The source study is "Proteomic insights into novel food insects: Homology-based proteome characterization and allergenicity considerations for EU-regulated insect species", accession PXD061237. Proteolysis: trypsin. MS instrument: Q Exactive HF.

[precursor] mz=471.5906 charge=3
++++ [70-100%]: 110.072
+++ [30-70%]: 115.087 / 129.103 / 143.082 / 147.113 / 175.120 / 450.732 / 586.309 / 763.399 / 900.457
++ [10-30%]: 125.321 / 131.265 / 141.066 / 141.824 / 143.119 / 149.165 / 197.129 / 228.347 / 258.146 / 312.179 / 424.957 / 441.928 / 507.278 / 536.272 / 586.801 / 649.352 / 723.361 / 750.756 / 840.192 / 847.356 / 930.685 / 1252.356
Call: AAVGTLHNLSHHR - confident
Modifications: none | Elemental formula: C60H97N23O17 | Theoretical neutral mass: 1411.7433 Da | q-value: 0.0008
What each peak is:
ion	m/z
y1	175.120
y2	312.179
y4	536.272
y5	649.352
y6	763.399
y7	900.457
y7^2	450.732
y8^2	507.278
y10^2	586.309
b2	143.082
a2	115.087
VGT internal	258.146
imm. H	110.072